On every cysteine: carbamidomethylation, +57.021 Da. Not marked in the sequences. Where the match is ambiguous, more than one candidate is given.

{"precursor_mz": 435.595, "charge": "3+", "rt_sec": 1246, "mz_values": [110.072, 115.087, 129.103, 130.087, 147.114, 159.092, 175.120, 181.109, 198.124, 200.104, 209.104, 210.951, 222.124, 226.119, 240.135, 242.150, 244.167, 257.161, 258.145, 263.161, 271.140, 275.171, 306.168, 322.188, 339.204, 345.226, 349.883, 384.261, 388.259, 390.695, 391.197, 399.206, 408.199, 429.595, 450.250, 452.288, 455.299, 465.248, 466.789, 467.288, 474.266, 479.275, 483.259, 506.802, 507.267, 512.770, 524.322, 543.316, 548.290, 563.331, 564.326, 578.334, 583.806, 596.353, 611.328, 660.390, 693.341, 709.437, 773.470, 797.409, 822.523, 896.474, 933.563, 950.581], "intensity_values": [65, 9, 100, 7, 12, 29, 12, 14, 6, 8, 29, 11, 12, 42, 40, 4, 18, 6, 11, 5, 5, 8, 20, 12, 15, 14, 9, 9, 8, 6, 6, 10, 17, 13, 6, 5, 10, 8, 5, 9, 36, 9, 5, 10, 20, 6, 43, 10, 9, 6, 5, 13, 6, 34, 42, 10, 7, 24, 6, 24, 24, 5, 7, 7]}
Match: EKPQIIAHIQK
Est. probability: 0.99
Mods: none; Chemical formula: C59H101N17O16; Source protein: Dynein axonemal assembly factor 10 (DNAAF10, Q96MX6); Location: 5-15; Neutral mass: 1303.763 Da; Stretches of unproven order: E1-K2
Peak assignments: 110.072 = immonium H; 129.103 = y1-H2O; 130.087 = y1-NH3; 147.114 = y1; 240.135 = b2-H2O; 257.161 = y2-H2O; 258.145 = b2; 263.161 = y4²⁺; 275.171 = y2; 322.188 = internal IAH; 339.204 = internal PQI; 349.883 = y9³⁺; 388.259 = y3; 429.595 = p-H2O³⁺; 450.250 = internal AHIQ; 452.288 = internal PQII; 465.248 = b4-H2O; 467.288 = y8-NH3²⁺; 483.259 = b4; 506.802 = b9-H2O²⁺; 524.322 = y9²⁺; 578.334 = b5-H2O; 596.353 = y5; 660.390 = internal PQIIAH; 709.437 = b6; 822.523 = y7; 933.563 = y8-NH3; 950.581 = y8
Likely co-fragmented peptide: HAAGAVWHEVAR, 3+, precursor 435.23. Ions: 175.120 = y1; 209.104 = b2; 345.226 = y3; 408.199 = b5; 474.266 = y4; 507.267 = b6; 611.328 = y5; 797.409 = y6; 896.474 = y7

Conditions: Organism: Homo sapiens. Ion dissociation was performed by HCD.